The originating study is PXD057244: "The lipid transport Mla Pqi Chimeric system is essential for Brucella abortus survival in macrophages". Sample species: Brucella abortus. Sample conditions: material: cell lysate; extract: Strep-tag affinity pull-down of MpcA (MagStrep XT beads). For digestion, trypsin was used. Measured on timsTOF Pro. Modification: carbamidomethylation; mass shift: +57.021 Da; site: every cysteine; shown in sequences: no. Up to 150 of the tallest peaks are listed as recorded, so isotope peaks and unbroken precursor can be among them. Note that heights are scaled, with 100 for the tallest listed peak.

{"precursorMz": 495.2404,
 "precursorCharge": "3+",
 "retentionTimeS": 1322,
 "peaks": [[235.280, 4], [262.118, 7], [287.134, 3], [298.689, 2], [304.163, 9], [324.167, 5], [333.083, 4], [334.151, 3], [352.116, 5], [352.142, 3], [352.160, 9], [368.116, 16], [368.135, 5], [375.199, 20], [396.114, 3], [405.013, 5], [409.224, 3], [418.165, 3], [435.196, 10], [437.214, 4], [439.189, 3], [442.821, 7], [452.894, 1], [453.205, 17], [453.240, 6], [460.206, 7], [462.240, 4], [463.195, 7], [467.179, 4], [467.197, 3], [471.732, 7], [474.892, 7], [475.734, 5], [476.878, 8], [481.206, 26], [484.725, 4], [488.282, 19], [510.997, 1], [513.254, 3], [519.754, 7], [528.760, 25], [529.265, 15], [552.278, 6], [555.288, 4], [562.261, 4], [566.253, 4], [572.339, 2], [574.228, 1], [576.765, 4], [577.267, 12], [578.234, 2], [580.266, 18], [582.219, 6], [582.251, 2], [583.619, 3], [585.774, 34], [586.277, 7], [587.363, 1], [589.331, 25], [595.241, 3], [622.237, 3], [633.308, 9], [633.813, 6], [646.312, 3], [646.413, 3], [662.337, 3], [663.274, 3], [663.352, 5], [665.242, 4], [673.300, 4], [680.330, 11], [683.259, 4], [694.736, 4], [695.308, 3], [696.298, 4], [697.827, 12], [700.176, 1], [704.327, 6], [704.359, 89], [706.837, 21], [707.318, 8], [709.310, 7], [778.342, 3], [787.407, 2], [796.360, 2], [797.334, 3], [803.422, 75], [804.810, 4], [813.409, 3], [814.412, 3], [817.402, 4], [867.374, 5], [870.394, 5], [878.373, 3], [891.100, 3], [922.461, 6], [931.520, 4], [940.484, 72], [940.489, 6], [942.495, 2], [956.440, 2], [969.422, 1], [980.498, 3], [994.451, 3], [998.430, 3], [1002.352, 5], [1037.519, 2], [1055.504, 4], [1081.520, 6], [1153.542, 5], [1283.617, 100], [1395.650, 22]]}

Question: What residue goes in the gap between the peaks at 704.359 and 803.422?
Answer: The gap is 99.063, which matches valine (V), residue mass 99.068.

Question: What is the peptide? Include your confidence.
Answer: AELDDHVDTIAER, probability 99%

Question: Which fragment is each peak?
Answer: 287.13 y2-NH3, 304.16 y2, 352.16 internal-DHV, 375.20 y3, 439.19 b8-H2O++, 462.24 y8-NH3++, 481.21 internal-LDDH, 488.28 y4, 519.75 y9-NH3++, 576.77 y10-H2O++, 577.27 y10-NH3++, 585.77 y10++, 586.28 y10++ isotope, 589.33 y5, 633.31 y11-H2O++, 633.81 y11-H2O++ isotope, 663.27 b6-H2O, 697.83 y12-H2O++, 704.36 y6, 706.84 y12++, 803.42 y7, 940.48 y8, 1055.50 y9, 1283.62 y11, 1395.65 y12-NH3

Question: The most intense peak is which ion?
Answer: That's y11 at m/z 1283.617, in other words the last 11 residues (LDDHVDTIAER), charge 1+.

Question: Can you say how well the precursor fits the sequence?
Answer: theoretical_mz=495.2390; error=+2.9 ppm.

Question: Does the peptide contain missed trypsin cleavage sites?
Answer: None.

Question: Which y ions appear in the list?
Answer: y2, y3, y4, y5, y6, y7, y8, y9, y10, y11 and y12.